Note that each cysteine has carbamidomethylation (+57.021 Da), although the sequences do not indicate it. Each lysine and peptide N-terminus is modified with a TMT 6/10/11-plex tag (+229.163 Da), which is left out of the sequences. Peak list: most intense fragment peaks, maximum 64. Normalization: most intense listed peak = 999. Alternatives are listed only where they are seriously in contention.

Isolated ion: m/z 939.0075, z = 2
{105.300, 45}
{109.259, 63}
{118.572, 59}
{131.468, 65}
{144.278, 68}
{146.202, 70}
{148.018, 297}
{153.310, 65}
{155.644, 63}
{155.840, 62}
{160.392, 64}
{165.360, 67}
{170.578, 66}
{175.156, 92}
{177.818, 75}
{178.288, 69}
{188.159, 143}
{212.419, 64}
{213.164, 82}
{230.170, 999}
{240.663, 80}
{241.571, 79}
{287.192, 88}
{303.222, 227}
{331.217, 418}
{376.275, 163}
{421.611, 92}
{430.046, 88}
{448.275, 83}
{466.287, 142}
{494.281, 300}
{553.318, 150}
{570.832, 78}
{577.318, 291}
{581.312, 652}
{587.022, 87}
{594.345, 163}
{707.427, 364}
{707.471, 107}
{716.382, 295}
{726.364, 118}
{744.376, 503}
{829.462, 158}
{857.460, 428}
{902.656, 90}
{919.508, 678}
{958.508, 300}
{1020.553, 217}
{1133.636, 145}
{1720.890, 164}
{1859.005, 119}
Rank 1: TYSYLTPDLW(diox)K
Posterior probability: 90%
Theoretical neutral mass: 1876.0024 Da
Precursor error: -1.0 ppm
Explained intensity: 71%
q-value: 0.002
Fragment assignments: y1 at 376.275, y2 at 594.345, y3 at 707.427, y5 at 919.508, y6 at 1020.553, y7 at 1133.636, b1 at 331.217, b2 at 494.281, b3 at 581.312, b4 at 744.376, b5 at 857.460, b6 at 958.508, y2-NH3 at 577.318, b4-H2O at 726.364, a1 at 303.222, a2 at 466.287, a3 at 553.318, a4 at 716.382, a5 at 829.462, whole tag at 230.170

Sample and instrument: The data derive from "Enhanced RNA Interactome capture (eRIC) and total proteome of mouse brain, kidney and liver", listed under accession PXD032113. Sample source (organism): Mus musculus. Sample details: strain: C57BL/6J; genotype: wild type. The protein sample was treated with trypsin for digestion. Note that the instrument was Orbitrap Fusion Lumos.